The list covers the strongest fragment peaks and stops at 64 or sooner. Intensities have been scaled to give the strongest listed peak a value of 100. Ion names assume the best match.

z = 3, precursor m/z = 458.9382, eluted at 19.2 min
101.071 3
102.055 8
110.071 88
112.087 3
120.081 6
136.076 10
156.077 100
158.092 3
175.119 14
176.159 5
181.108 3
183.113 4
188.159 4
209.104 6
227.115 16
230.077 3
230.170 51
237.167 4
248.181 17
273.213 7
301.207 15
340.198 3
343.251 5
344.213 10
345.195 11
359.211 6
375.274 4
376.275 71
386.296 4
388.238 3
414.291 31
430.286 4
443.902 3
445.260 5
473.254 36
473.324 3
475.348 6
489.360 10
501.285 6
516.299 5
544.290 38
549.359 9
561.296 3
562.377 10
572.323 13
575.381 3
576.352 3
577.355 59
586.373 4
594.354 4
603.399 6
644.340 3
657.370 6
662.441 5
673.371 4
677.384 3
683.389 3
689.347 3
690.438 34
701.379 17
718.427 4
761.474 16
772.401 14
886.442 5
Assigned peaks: 102.055 is Imm-E, 230.170 is tag ion, 344.213 is b1, 376.275 is y1, 445.260 is a2, 473.254 is b2, 489.360 is y2, 516.299 is y7²⁺, 544.290 is b3, 586.373 is y3-NH3, 603.399 is y3, 657.370 is b4, 718.427 is y4, 772.401 is b5, 886.442 is b6
Call: (tmt)-NEALDNLK(tmt) [99%]
PTMs: a TMT 6/10/11-plex tag on the N-terminus and a TMT 6/10/11-plex tag on K8
Molecular formula: C54[13C]8H105N13[15N]2O19
Calculated monoisotopic mass: 1373.7920 Da
Error: +0.5 ppm
Explained intensity: 31%
Bonds covered: 7 of 7
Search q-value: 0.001
Source protein: Phosphoinositide phospholipase C (PLCL2, A0A8V0XBN2)
Residues: 1069-1076
Organism: Gallus gallus
Residues whose order the peaks leave open: none

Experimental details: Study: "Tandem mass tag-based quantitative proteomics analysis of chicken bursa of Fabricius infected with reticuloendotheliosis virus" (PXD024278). In terms of species, the sample is from Gallus gallus. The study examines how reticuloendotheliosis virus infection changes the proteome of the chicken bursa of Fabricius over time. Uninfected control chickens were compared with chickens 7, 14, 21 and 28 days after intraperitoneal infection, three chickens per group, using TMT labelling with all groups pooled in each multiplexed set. Sample conditions: strain: specific-pathogen-free chicken; material: bursa of Fabricius; fraction: 8. Protease used: trypsin. The measurements used Q Exactive Plus as the mass spectrometer and HCD for fragmentation.